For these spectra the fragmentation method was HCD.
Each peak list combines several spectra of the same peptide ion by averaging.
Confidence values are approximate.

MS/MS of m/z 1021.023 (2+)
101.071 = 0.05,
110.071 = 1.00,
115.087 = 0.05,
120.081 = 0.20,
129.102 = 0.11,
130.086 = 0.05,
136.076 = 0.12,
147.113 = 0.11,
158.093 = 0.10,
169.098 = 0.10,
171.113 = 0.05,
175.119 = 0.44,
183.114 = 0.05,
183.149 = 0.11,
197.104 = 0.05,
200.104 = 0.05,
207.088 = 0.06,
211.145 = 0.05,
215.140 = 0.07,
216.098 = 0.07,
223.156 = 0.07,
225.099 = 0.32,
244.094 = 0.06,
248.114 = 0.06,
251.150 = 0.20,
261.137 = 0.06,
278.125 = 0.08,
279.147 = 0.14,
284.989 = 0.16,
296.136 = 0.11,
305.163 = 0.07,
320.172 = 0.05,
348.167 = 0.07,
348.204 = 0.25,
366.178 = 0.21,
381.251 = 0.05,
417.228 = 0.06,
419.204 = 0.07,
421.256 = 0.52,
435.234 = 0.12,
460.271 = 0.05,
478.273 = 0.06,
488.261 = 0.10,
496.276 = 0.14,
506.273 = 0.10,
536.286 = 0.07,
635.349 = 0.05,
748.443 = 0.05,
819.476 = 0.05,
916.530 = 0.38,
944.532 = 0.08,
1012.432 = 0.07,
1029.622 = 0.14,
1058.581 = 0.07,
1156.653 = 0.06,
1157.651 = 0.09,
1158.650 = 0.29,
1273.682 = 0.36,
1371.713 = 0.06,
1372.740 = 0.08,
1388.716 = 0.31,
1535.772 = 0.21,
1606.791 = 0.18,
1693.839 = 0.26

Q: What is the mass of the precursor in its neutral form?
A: Taking the proton mass 1.00728 off the m/z and then multiplying by 2 gives 2040.031 Da.

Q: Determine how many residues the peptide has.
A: A total of 18 residues.

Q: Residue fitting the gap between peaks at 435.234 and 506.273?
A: Gap of 71.039 observed, consistent with residue mass 71.037 for alanine (A).

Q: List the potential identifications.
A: PLHSAFN[Deamidated]DEIPAIVDVFR (confidence 0.99)

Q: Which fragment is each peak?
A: immonium H at 110.071 | immonium F at 120.081 | y1-NH3 at 158.093 | int PA at 169.098 | y1 at 175.119 | a2 at 183.149 | int HS-CO at 197.104 | int HS-H2O at 207.088 | b2 at 211.145 | int LH-CO at 223.156 | int HS at 225.099 | int LH at 251.150 | int HSA-H2O at 278.125 | int HSA at 296.136 | y2-NH3 at 305.163 | b3 at 348.204 | int PAIV at 381.251 | b4-H2O at 417.228 | y3 at 421.256 | b4 at 435.234 | a5 at 478.273 | b5-H2O at 488.261 | int PAIVD at 496.276 | b5 at 506.273 | y4 at 536.286 | y5 at 635.349 | y6 at 748.443 | y7 at 819.476 | y8 at 916.530 | b9 at 1012.432 | y9 at 1029.622 | y10 at 1158.650 | y11 at 1273.682 | y12 at 1388.716 | y13 at 1535.772 | y14 at 1606.791 | y15 at 1693.839

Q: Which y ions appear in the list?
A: y1, y3, y4, y5, y6, y7, y8, y9, y10, y11, y12, y13, y14 and y15.

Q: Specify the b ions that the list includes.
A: b2, b3, b4, b5 and b9.

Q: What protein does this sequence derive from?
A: Gamma-aminobutyraldehyde dehydrogenase (patD, P77674), residues 92 to 109.